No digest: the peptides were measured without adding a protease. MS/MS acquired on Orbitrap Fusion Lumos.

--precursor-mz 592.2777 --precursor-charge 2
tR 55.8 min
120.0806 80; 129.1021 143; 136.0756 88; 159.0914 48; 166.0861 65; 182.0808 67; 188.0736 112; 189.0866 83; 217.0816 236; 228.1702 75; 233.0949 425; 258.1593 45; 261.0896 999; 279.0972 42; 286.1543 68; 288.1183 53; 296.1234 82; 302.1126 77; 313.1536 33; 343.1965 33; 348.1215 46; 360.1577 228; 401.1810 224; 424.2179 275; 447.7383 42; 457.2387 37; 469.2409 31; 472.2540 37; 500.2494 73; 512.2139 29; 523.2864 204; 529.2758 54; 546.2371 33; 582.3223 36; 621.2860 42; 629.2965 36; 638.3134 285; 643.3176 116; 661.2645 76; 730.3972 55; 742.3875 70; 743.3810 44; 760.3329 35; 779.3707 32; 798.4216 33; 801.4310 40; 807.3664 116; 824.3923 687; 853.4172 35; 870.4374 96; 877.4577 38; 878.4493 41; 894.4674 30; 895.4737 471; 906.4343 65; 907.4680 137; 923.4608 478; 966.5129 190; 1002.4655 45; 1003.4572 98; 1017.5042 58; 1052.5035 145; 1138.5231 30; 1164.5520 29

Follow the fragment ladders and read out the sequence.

Precursor m/z = 592.2777, charge = 2+, neutral mass = 1182.541 Da.

The y-ion series, read from the C-terminus, with a start of 19.018 (water plus a proton):
y1 182.0808: +163.0630 = Y
y2 296.1234: +114.0426 = N
y3 424.2179: +128.0945 = K
y4 523.2864: +99.0685 = V
y5 638.3134: +115.0270 = D
y6 824.3923: +186.0789 = W
y7 923.4608: +99.0685 = V
y8 1052.5035: +129.0427 = E
Step from the final y ion to the whole peptide (MH+): 131.04 = M

b series, reading in from the N-terminus, initial value a proton (1.007):
b2 261.0896: +260.0823 = perhaps E + M (order unknown)
b3 360.1577: +99.0681 = V
b4 546.2371: +186.0794 = W
b5 661.2645: +115.0274 = D
b6 760.3329: +99.0684 = V
b8 1002.4655: +242.1326 = perhaps E + L/I, or K + N (order unknown)
Interval from the last b ion to the full peptide (MH+ less H2O): 163.07 = Y

Spectrum assigned to MEVWDVKNY (calc. 1182.538 Da).

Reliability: firm
Assignments: 182.0808 (y1 +Y); 296.1234 (y2 +N); 424.2179 (y3 +K); 523.2864 (y4 +V); 638.3134 (y5 +D); 824.3923 (y6 +W); 923.4608 (y7 +V); 1052.5035 (y8 +E); 261.0896 (b2 +ME); 360.1577 (b3 +V); 546.2371 (b4 +W); 661.2645 (b5 +D); 760.3329 (b6 +V); 1002.4655 (b8 +KN); 279.0972 (y2-NH3); 621.2860 (y5-NH3); 807.3664 (y6-NH3); 906.4343 (y7-NH3); 233.0949 (a2); 228.1702 (int. VK); 258.1593 (int. VW-CO); 286.1543 (int. VW); 302.1126 (int. WD); 343.1965 (int. DVK); 401.1810 (int. VWD); 457.2387 (int. DVKN); 500.2494 (int. VWDV); 529.2758 (int. WDVK); 136.0756 (immonium Y); 159.0914 (immonium W)